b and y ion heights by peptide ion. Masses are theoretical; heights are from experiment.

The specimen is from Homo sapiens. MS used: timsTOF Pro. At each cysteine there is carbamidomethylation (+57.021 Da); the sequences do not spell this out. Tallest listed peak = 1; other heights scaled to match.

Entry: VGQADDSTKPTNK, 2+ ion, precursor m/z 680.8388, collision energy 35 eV
- 261.156 (0.220) [y2]
- 285.156 (1.000) [b3]
- 356.193 (0.857) [b4]
- 459.256 (0.428) [y4]
- 586.247 (0.539) [b6]
- 587.351 (0.253) [y5]
- 775.431 (0.571) [y7]
- 890.458 (0.450) [y8]
- 1005.485 (0.561) [y9]
- 1076.522 (0.143) [y10]

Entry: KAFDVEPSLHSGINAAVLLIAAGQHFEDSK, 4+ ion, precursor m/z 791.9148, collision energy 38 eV
- 349.172 (0.570) [y3]
- 462.235 (0.595) [b4]
- 474.215 (0.595) [y8^2+]
- 478.214 (0.595) [y4]
- 509.733 (0.646) [y9^2+]
- 545.252 (0.899) [y10^2+]
- 561.303 (0.139) [b5]
- 562.790 (0.139) [b10^2+]
- 601.794 (0.266) [y11^2+]
- 606.306 (0.987) [b11^2+]
- 625.283 (1.000) [y5]
- 658.336 (0.494) [y12^2+]
- 690.346 (0.291) [b6]
- 691.359 (0.570) [b13^2+]
- 714.878 (0.861) [y13^2+]
- 748.381 (0.443) [b14^2+]
- 762.342 (0.329) [y6]
- 783.899 (0.506) [b15^2+]
- 787.398 (0.481) [b7]
- 819.418 (0.127) [b16^2+]
- 868.952 (0.127) [b17^2+]
- 874.430 (0.139) [b8]
- 892.471 (0.797) [y17^2+]
- 925.494 (0.810) [b18^2+]
- 947.422 (0.291) [y8]
- 982.036 (0.291) [b19^2+]
- 1018.459 (0.557) [y9]
- 1038.578 (0.506) [b20^2+]
- 1074.097 (0.127) [b21^2+]
- 1089.496 (0.646) [y10]
- 1202.580 (0.279) [y11]
- 1302.674 (0.165) [y25^2+]

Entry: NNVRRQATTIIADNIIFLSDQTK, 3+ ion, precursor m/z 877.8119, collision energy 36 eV
- 248.160 (0.516) [y2]
- 376.219 (0.812) [y3]
- 491.246 (0.703) [y4]
- 578.278 (0.359) [y5]
- 634.365 (0.719) [b11^2+]
- 669.884 (0.719) [b12^2+]
- 691.362 (0.516) [y6]
- 727.397 (0.859) [b13^2+]
- 768.422 (0.172) [b6]
- 784.419 (0.969) [b14^2+]
- 838.430 (0.578) [y7]
- 840.961 (0.719) [b15^2+]
- 951.515 (0.344) [y8]
- 971.037 (0.531) [b17^2+]
- 1027.579 (1.000) [b18^2+]
- 1064.599 (0.172) [y9]
- 1128.608 (0.453) [b20^2+]
- 1178.642 (0.703) [y10]
- 1192.638 (0.688) [b21^2+]
- 1243.161 (0.672) [b22^2+]

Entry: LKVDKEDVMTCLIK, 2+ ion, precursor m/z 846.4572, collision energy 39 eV
- 242.186 (0.923) [b2]
- 260.197 (0.754) [y2]
- 341.255 (1.000) [b3]
- 456.282 (0.615) [b4]
- 584.377 (0.738) [b5]
- 634.359 (0.323) [y5]
- 713.419 (0.631) [b6]
- 765.400 (0.785) [y6]
- 828.446 (0.723) [b7]
- 927.515 (0.539) [b8]
- 1058.555 (0.692) [b9]
- 1108.538 (0.492) [y9]
- 1159.603 (0.631) [b10]
- 1236.633 (0.200) [y10]
- 1545.802 (0.415) [b13]

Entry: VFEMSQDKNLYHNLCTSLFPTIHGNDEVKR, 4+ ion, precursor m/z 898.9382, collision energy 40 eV
- 247.144 (0.792) [b2]
- 376.187 (0.766) [b3]
- 402.282 (0.883) [y3]
- 477.741 (0.779) [y8^2+]
- 531.325 (0.325) [y4]
- 534.283 (0.818) [y9^2+]
- 594.259 (0.130) [b5]
- 596.787 (1.000) [b10^2+]
- 633.333 (0.442) [y11^2+]
- 646.352 (0.480) [y5]
- 706.868 (1.000) [y12^2+]
- 722.318 (0.169) [b6]
- 746.848 (0.805) [b12^2+]
- 803.870 (0.559) [b13^2+]
- 806.926 (0.299) [y14^2+]
- 817.416 (0.312) [y7]
- 837.345 (0.312) [b7]
- 857.450 (0.532) [y15^2+]
- 860.412 (0.325) [b14^2+]
- 937.465 (0.325) [y16^2+]
- 954.475 (0.740) [y8]
- 965.440 (0.390) [b8]
- 994.007 (0.130) [y17^2+]
- 1034.467 (0.273) [b17^2+]
- 1051.028 (0.831) [y18^2+]
- 1067.559 (0.143) [y9]
- 1079.483 (0.532) [b9]
- 1091.009 (0.675) [b18^2+]
- 1164.543 (0.662) [b19^2+]
- 1192.567 (0.792) [b10]
- 1263.593 (0.273) [b21^2+]
- 1265.660 (0.428) [y11]
- 1355.630 (0.130) [b11]

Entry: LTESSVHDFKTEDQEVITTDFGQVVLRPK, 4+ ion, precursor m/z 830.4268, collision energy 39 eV
- 244.166 (0.542) [y2]
- 344.182 (0.661) [b3]
- 356.247 (0.271) [y6^2+]
- 400.267 (0.220) [y3]
- 431.214 (0.415) [b4]
- 448.787 (0.704) [y8^2+]
- 513.351 (0.593) [y4]
- 522.322 (0.534) [y9^2+]
- 572.785 (0.534) [b10^2+]
- 579.835 (0.483) [y10^2+]
- 612.419 (1.000) [y5]
- 630.359 (0.178) [y11^2+]
- 680.883 (0.186) [y12^2+]
- 687.830 (0.432) [b12^2+]
- 711.488 (0.771) [y6]
- 745.344 (0.373) [b13^2+]
- 786.959 (0.458) [y14^2+]
- 839.546 (0.500) [y7]
- 851.480 (0.475) [y15^2+]
- 869.400 (0.458) [b8]
- 873.894 (0.602) [b15^2+]
- 896.568 (0.331) [y8]
- 915.510 (0.356) [y16^2+]
- 923.429 (0.390) [b16^2+]
- 973.023 (0.195) [y17^2+]
- 979.971 (0.831) [b17^2+]
- 1030.495 (0.458) [b18^2+]
- 1037.544 (0.559) [y18^2+]
- 1043.636 (0.085) [y9]
- 1081.018 (0.517) [b19^2+]
- 1138.532 (0.313) [b20^2+]
- 1144.563 (0.390) [b10]
- 1152.116 (0.102) [y20^2+]
- 1158.663 (0.398) [y10]
- 1212.066 (0.254) [b21^2+]
- 1240.577 (0.085) [b22^2+]
- 1259.711 (0.085) [y11]
- 1360.758 (0.542) [y12]
- 1460.217 (0.102) [b26^2+]

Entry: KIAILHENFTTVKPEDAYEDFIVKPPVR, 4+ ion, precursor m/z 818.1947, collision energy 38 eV
- 298.698 (0.396) [y5^2+]
- 313.223 (0.375) [b3]
- 371.240 (0.194) [y3]
- 426.307 (0.486) [b4]
- 468.293 (1.000) [y4]
- 478.308 (0.417) [y8^2+]
- 533.806 (0.333) [b9^2+]
- 535.821 (0.500) [y9^2+]
- 539.392 (0.528) [b5]
- 596.388 (0.708) [y5]
- 600.343 (0.451) [y10^2+]
- 634.854 (0.347) [b11^2+]
- 681.874 (0.208) [y11^2+]
- 684.388 (0.500) [b12^2+]
- 695.456 (0.674) [y6]
- 748.435 (0.479) [b13^2+]
- 774.906 (0.361) [y13^2+]
- 808.540 (0.069) [y7]
- 839.428 (0.389) [y14^2+]
- 861.483 (0.389) [b15^2+]
- 887.954 (0.854) [y15^2+]
- 952.002 (0.625) [y16^2+]
- 954.515 (0.160) [b17^2+]
- 955.609 (0.312) [y8]
- 1001.536 (0.174) [y17^2+]
- 1036.047 (0.264) [b18^2+]
- 1070.636 (0.326) [y9]
- 1100.568 (0.375) [b19^2+]
- 1158.081 (0.278) [b20^2+]
- 1167.652 (0.354) [b10]
- 1233.139 (0.139) [y21^2+]
- 1288.158 (0.354) [b22^2+]
- 1367.768 (0.069) [b12]

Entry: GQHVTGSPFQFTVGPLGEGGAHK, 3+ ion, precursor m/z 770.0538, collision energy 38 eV
- 284.172 (0.051) [y2]
- 323.146 (0.464) [b3]
- 355.209 (0.377) [y3]
- 382.688 (0.214) [b8^2+]
- 384.704 (0.342) [y8^2+]
- 412.230 (0.184) [y4]
- 422.215 (0.311) [b4]
- 433.230 (0.275) [y9^2+]
- 456.222 (0.224) [b9^2+]
- 461.741 (0.673) [y10^2+]
- 469.252 (0.138) [y5]
- 511.275 (0.281) [y11^2+]
- 520.251 (0.352) [b10^2+]
- 523.262 (0.199) [b5]
- 561.799 (0.255) [y12^2+]
- 580.284 (0.128) [b6]
- 593.786 (0.291) [b11^2+]
- 598.294 (0.301) [y6]
- 635.333 (0.204) [y13^2+]
- 644.309 (0.291) [b12^2+]
- 655.316 (0.219) [y7]
- 667.316 (0.464) [b7]
- 693.844 (0.061) [b13^2+]
- 722.354 (0.322) [b14^2+]
- 768.400 (0.173) [y8]
- 770.881 (1.000) [b15^2+]
- 821.423 (0.357) [y16^2+]
- 855.934 (0.235) [b17^2+]
- 865.453 (0.428) [y9]
- 893.450 (0.122) [y18^2+]
- 911.437 (0.475) [b9]
- 922.474 (0.607) [y10]
- 943.973 (0.357) [y19^2+]
- 993.508 (0.296) [y20^2+]
- 1021.543 (0.245) [y11]
- 1039.496 (0.219) [b10]
- 1122.590 (0.128) [y12]
- 1126.066 (0.173) [y22^2+]
- 1186.564 (0.224) [b11]
- 1269.659 (0.128) [y13]
- 1287.612 (0.056) [b12]
- 1386.680 (0.066) [b13]

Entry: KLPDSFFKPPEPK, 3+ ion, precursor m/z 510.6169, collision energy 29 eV
- 244.166 (0.283) [y2]
- 284.160 (0.139) [y5^2+]
- 348.208 (0.175) [y6^2+]
- 373.208 (0.265) [y3]
- 421.742 (0.385) [y7^2+]
- 454.266 (0.374) [b4]
- 470.261 (0.717) [y4]
- 495.276 (0.133) [y8^2+]
- 538.792 (0.126) [y9^2+]
- 541.298 (0.223) [b5]
- 567.314 (1.000) [y5]
- 579.321 (0.241) [b10^2+]
- 596.306 (0.325) [y10^2+]
- 643.843 (0.229) [b11^2+]
- 644.832 (0.614) [y11^2+]
- 695.409 (0.355) [y6]
- 835.435 (0.241) [b7]
- 842.477 (0.271) [y7]
- 963.530 (0.151) [b8]
- 989.545 (0.145) [y8]
- 1191.604 (0.181) [y10]

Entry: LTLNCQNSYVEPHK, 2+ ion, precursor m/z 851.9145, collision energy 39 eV
- 284.172 (0.898) [y2]
- 381.224 (0.273) [y3]
- 442.266 (0.114) [b4]
- 510.267 (0.648) [y4]
- 602.297 (0.125) [b5]
- 609.336 (0.295) [y5]
- 772.399 (0.784) [y6]
- 844.398 (1.000) [b7]
- 859.431 (0.534) [y7]
- 931.430 (0.284) [b8]
- 973.474 (0.580) [y8]
- 1101.532 (0.295) [y9]
- 1193.562 (0.511) [b10]
- 1375.606 (0.307) [y11]
- 1488.690 (0.409) [y12]
- 1556.716 (0.125) [b13]

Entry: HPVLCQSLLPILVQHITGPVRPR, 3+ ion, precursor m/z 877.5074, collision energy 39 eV
- 235.119 (0.570) [b2]
- 272.172 (0.600) [y2]
- 334.187 (0.610) [b3]
- 447.271 (0.460) [b4]
- 448.277 (0.310) [y8^2+]
- 516.807 (0.290) [y9^2+]
- 573.310 (0.590) [b10^2+]
- 580.836 (0.240) [y10^2+]
- 607.302 (0.280) [b5]
- 624.394 (0.220) [y5]
- 681.415 (0.230) [y6]
- 686.912 (0.130) [y12^2+]
- 735.361 (0.690) [b6]
- 782.463 (0.270) [y7]
- 791.981 (0.230) [y14^2+]
- 848.523 (0.240) [y15^2+]
- 868.487 (0.710) [b15^2+]
- 895.547 (0.570) [y8]
- 905.065 (0.110) [y16^2+]
- 925.029 (0.240) [b16^2+]
- 935.477 (0.120) [b8]
- 1012.610 (0.220) [y18^2+]
- 1032.606 (0.450) [y9]
- 1048.561 (0.560) [b9]
- 1092.625 (0.220) [y19^2+]
- 1149.167 (1.000) [y20^2+]
- 1198.702 (0.470) [y21^2+]
- 1247.228 (0.480) [y22^2+]
- 1485.901 (0.280) [y13]

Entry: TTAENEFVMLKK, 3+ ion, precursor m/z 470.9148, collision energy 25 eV
- 275.208 (0.230) [y2]
- 383.238 (0.322) [y6^2+]
- 388.292 (0.559) [y3]
- 403.182 (0.171) [b4]
- 504.781 (0.072) [y8^2+]
- 517.225 (0.355) [b5]
- 519.332 (1.000) [y4]
- 569.302 (0.145) [y9^2+]
- 604.821 (0.316) [y10^2+]
- 618.401 (0.513) [y5]
- 646.268 (0.250) [b6]
- 655.345 (0.744) [y11^2+]
- 765.469 (0.329) [y6]
- 793.336 (0.066) [b7]
- 894.512 (0.237) [y7]
- 1008.555 (0.250) [y8]